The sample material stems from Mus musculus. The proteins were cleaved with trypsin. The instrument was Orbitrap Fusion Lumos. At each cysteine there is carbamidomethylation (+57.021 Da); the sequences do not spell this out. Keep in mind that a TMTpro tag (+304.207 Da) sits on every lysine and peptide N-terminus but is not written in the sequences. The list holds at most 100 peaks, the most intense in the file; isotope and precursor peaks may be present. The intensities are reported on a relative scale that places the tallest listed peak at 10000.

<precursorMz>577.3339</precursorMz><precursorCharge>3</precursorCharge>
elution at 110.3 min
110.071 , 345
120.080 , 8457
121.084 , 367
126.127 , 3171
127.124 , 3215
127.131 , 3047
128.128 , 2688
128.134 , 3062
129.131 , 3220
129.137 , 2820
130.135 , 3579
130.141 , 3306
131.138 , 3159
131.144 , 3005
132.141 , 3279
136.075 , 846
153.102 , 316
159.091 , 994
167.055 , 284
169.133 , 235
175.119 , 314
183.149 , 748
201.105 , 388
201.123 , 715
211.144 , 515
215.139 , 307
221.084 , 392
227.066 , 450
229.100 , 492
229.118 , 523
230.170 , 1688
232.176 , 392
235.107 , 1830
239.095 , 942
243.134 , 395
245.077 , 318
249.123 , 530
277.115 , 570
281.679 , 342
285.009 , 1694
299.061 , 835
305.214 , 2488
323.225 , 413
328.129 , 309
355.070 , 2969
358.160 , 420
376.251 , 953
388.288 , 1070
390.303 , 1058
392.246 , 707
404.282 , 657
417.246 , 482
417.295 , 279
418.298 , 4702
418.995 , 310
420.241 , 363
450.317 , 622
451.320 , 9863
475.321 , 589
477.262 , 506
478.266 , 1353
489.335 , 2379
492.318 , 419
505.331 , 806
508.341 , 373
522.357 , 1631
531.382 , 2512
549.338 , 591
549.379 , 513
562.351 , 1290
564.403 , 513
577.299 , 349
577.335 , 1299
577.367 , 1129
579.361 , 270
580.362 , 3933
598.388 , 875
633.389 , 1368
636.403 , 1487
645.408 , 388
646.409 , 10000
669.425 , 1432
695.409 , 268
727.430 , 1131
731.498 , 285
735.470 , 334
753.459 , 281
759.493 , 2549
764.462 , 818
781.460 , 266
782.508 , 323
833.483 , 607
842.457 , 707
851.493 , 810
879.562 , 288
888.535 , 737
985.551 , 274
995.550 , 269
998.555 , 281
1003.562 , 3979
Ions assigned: 120.080 [imm(F)], 121.084 [imm(F) isotope], 126.127 [tag reporter], 127.124 [tag reporter], 127.131 [tag reporter], 128.128 [tag reporter], 128.134 [tag reporter], 129.131 [tag reporter], 129.137 [tag reporter], 130.135 [tag reporter], 130.141 [tag reporter], 131.138 [tag reporter], 131.144 [tag reporter], 132.141 [tag reporter], 201.123 [internal-LD-28], 215.139 [internal-LE-28], 227.066 [internal-ED-18], 229.118 [internal-LD], 243.134 [internal-LE], 245.077 [internal-ED], 249.123 [internal-FE-28], 277.115 [internal-FE], 281.679 [y2-18^2], 305.214 [cleaved tag], 358.160 [internal-DLE], 390.303 [a1], 418.298 [b1], 451.320 [y1], 531.382 [b2], 562.351 [y2-18], 577.335 [parent^3], 580.362 [y2], 646.409 [b3], 727.430 [y3], 731.498 [a4], 759.493 [b4], 842.457 [y4], 888.535 [b5], 985.551 [b6-18], 1003.562 [b6]
Peptide call: ILDLEDFEK
Reliability: 0.99
PTMs: only the fixed ones
Theoretical neutral mass: 1728.9795 Da
Mass error: +0.2 ppm
Protein: Disheveled-associated activator of morphogenesis 2 (Daam2, Q80U19)
Residues: 634-642
Taxon: Mus musculus
Stretches of unproven order: none